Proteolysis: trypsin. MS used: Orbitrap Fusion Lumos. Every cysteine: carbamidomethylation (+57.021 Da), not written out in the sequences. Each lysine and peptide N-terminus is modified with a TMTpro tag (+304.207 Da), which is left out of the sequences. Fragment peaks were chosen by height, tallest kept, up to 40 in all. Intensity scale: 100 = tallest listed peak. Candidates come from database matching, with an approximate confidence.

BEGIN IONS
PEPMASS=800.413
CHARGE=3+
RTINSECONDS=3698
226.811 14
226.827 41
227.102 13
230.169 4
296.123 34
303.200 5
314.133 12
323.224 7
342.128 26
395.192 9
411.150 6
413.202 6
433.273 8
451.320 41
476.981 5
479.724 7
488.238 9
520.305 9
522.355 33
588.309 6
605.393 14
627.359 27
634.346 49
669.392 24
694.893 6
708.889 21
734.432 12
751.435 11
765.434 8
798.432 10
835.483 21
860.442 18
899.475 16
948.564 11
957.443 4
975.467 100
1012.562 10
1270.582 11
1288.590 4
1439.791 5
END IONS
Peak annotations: internal PE = 227.102; internal PES-H2O = 296.123; internal PES = 314.133; internal PED = 342.128; internal PESV = 413.202; b1 = 433.273; y1 = 451.320; b2 = 520.305; y2 = 522.355; y3-CH4SO = 605.393; b3 = 634.346; y3 = 669.392; y4-CH4SO = 734.432; y4 = 798.432; y5-CH4SO = 835.483; b5 = 860.442; y5 = 899.475; y6-CH4SO = 948.564; b6-H2O = 957.443; b6 = 975.467; y6 = 1012.562; b9-H2O = 1270.582; b9 = 1288.590
Peptide call: QSNPEDPESVLTEM[Oxidation]AK
Confidence: 99%
Matched intensity: 72%
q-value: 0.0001